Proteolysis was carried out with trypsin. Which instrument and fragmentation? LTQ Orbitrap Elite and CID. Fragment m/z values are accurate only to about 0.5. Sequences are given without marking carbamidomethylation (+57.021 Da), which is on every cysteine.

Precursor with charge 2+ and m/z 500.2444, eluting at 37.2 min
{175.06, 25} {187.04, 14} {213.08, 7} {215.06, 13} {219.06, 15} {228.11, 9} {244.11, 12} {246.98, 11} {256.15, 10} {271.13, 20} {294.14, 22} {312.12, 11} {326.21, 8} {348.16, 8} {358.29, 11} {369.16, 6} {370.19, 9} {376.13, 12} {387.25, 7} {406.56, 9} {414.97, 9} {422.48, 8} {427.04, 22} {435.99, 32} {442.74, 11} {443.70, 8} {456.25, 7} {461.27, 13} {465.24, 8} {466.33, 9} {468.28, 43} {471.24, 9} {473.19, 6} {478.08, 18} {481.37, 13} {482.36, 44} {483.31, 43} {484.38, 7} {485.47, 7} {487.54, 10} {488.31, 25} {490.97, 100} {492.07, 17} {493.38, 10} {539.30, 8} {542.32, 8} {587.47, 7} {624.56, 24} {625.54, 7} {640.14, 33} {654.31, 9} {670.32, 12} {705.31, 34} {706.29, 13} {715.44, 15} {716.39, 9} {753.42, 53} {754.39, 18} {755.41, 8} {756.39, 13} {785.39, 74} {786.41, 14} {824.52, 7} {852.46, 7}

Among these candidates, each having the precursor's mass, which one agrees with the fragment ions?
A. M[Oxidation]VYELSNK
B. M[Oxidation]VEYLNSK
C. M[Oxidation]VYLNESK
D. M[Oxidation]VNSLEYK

(B)
The matched b and y ions number 7 for A, 9 for B, 4 for C and 4 for D.

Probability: 99%
Fragment assignments: 219.06 a2, 246.98 b2, 348.16 y3 or a3, 358.29 b3-H2O, 376.13 b3, 427.04 y7++, 461.27 y4, 490.97 p-H2O++, 539.30 b4, 624.56 y5, 625.54 y5 iso1, 753.42 y6, 754.39 y6 iso1, 852.46 y7